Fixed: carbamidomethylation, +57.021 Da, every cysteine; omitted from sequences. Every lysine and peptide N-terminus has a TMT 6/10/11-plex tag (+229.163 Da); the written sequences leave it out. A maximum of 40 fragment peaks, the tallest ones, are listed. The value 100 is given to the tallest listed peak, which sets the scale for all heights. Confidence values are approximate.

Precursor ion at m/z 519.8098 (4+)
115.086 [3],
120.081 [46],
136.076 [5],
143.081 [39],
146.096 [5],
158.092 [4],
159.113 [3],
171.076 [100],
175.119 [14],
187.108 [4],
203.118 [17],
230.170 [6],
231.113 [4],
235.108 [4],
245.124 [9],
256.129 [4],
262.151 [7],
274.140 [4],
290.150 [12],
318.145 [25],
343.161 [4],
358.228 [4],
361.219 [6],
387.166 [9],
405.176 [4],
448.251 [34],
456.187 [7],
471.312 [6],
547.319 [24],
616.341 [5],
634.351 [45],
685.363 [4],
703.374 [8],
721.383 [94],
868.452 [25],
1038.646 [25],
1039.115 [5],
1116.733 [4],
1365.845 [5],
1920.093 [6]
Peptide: GKKDNYPQSVPR - 0.60
Fragment assignments: 175.119 y1, 1116.733 b4, 158.092 y1-NH3, 136.076 Imm-Y, 230.170 tag ion

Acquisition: Sample: Homo sapiens. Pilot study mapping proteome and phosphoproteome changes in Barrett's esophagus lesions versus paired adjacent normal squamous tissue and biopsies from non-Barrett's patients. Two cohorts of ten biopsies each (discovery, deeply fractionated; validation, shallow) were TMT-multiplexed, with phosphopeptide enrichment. The sample: material: esophageal biopsy; multiplexed: Barrett's esophagus, paired adjacent normal and non-Barrett's control biopsies. Protein digestion was performed with trypsin. Run on Q Exactive HF-X. Fragments with a clear isotope pattern were recalculated as singly charged ions.